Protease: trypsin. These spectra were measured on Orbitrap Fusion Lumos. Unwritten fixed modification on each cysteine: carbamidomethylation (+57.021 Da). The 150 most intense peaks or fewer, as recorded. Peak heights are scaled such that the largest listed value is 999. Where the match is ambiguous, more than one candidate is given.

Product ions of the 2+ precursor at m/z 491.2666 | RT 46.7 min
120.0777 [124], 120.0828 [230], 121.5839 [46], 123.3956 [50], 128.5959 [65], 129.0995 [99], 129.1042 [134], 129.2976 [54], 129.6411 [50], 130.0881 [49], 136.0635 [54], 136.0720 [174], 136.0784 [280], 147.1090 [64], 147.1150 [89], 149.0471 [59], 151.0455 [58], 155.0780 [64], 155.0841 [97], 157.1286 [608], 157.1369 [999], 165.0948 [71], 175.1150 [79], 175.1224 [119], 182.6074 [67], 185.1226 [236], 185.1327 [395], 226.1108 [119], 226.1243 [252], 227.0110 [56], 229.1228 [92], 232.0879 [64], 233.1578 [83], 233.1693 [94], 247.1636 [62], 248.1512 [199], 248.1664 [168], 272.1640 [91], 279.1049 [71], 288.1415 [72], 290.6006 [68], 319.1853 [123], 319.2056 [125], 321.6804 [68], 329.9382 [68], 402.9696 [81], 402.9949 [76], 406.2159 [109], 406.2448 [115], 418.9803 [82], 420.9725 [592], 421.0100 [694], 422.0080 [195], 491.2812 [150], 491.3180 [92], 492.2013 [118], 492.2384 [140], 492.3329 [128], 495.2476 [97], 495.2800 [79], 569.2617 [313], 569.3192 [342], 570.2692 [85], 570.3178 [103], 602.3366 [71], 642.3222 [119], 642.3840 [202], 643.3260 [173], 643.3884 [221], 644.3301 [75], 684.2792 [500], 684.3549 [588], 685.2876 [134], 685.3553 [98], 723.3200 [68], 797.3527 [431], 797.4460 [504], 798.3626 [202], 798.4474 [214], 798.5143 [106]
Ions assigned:
ion	m/z
y1 +K	147.12
y2 +T	248.17
y3 +A	319.21
y4 +S	406.24
b2 +AL	185.13
y1-H2O	129.10
y1-NH3	130.09
a2	157.14
prec^2	491.28
Imm-Y	136.08
Call: ALIDYSATK 0.99
Theoretical neutral mass: 980.5179 Da
Mass error: +0.8 ppm
Explained intensity: 18%
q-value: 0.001